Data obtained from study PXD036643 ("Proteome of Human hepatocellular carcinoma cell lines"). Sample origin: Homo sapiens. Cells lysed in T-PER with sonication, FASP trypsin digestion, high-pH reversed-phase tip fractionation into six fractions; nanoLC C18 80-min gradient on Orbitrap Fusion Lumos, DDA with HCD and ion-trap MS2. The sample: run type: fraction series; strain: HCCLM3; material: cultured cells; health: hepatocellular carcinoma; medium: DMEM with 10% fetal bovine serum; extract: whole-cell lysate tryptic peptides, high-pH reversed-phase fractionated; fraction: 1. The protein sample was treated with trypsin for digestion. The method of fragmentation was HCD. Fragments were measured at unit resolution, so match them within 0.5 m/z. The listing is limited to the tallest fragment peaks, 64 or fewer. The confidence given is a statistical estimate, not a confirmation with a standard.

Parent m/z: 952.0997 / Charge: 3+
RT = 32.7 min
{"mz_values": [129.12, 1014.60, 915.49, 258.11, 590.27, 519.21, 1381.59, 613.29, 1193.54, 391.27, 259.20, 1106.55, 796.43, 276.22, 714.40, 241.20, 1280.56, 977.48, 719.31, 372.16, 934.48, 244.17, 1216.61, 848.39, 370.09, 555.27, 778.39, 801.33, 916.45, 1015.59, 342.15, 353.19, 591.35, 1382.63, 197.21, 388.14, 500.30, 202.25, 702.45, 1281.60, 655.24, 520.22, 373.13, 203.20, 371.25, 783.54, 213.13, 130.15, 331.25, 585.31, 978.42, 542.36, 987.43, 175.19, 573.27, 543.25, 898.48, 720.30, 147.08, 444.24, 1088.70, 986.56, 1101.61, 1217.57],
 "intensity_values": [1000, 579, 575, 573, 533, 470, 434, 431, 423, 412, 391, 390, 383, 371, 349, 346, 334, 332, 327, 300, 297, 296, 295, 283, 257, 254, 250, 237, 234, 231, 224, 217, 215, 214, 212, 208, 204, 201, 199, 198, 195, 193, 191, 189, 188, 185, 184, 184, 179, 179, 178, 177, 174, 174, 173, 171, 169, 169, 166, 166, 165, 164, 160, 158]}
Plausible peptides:
1. KLEELTSNVSDQETSSEEEEAKDEK, 99%
PTMs: none; Formula: C115H188N30O54; Calculated monoisotopic mass: 2853.2887 Da; Error: -4.0 ppm; Bonds covered: 20 of 24; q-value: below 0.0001; Protein match: Melanophilin (MLPH, Q9BV36); Measured neutral mass: 2853.277 Da; Residues whose order the peaks leave open: K1-E4, Q12-E13
Peak annotations: y(1)-H2O+ 129.12, y(1)+ 147.08, y(2)-H2O+ 258.11, y(2)+ 276.22, b(3)-H2O+ 353.19, y(3)+ 391.27, b(4)+ 500.30, y(4)+ 519.21, y(4)+ isotope 520.22, y(5)-NH3+ 573.27, y(15)+++ or a(5)+ 585.31, y(5)+ 590.27, y(5)+ isotope 591.35, b(5)+ 613.29, b(6)+ 714.40, y(6)+ 719.31, y(6)+ isotope 720.30, b(7)+ 801.33, y(7)+ 848.39, b(8)-NH3+ 898.48, b(8)+ 915.49, b(8)+ isotope 916.45, y(8)+ 977.48, y(8)+ isotope 978.42, a(9)+ 986.56, b(9)+ 1014.60, b(9)+ isotope 1015.59, b(10)+ 1101.61, y(9)+ 1106.55, y(10)+ 1193.54, b(11)+ 1216.61, b(11)+ isotope 1217.57, y(11)+ 1280.56, y(11)+ isotope 1281.60, y(12)+ 1381.59, y(12)+ isotope 1382.63